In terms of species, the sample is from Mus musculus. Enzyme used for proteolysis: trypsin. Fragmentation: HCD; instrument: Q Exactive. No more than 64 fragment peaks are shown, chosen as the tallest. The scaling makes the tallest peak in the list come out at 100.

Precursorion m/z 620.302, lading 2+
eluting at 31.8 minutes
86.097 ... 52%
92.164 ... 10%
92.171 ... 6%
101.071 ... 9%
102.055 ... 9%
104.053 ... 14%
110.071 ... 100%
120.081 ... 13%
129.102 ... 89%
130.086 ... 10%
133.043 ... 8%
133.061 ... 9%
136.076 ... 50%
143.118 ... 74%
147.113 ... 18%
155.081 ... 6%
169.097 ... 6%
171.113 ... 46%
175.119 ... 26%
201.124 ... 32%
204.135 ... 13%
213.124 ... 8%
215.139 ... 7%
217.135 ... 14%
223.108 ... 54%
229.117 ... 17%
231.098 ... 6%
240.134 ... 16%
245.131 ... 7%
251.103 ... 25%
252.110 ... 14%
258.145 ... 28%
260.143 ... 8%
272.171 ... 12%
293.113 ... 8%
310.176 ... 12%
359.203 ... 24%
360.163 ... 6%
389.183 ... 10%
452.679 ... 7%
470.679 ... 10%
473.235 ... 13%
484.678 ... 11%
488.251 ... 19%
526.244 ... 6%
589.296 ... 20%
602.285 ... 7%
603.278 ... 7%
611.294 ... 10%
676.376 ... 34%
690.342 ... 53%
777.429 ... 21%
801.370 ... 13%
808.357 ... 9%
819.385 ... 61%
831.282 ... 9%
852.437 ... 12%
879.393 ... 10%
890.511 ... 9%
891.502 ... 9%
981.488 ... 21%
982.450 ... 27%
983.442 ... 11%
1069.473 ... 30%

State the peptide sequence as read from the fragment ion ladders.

Precursor at m/z 620.302 and 2+, hence neutral mass 1238.589 Da.

y series, reading in from the C-terminus, initial value water plus a proton (19.018):
y1 175.119: +156.101 = R
y2 272.171: +97.052 = P
y3 359.203: +87.032 = S
y4 488.251: +129.048 = E
y5 589.296: +101.045 = T
y6 690.342: +101.046 = T
y7 819.385: +129.043 = E
y8 982.450: +163.065 = Y
y9 1069.473: +87.023 = S
Gap from the last y ion to MH+: 170.12 = possibly A + V, or G + L/I

Reading from the N-terminal end, the b series starts at a proton (1.007):
b2 171.113: +170.106 = possibly A + V, or G + L/I
b3 258.145: +87.032 = S

Together the steps give [gap 170.106]SYETTESPR, with each open stretch written as its mass.

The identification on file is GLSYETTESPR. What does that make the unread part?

GL accounts for the 170.106 gap (calc. 170.106).
Total: 1238.578 Da calculated, 1238.589 Da from the precursor.

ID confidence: 0.99
Ions assigned: a2 = 143.12 | y7 = 819.39 | internal SY-CO = 223.11 | y6 = 690.34 | immonium L/I = 86.10 | immonium Y = 136.08 | b2 = 171.11 | internal LS = 201.12 | y9 = 1069.47 | b3 = 258.15 | y8 = 982.45 | y1 = 175.12 | internal SY = 251.10 | y3 = 359.20 | y5 = 589.30 | y4 = 488.25 | b3-H2O = 240.13 | y7-H2O = 801.37 | y2 = 272.17 | prec-H2O++ = 611.29 | immonium E = 102.06 | internal YE = 293.11 | y9-H2O++ = 526.24 | internal ET = 231.10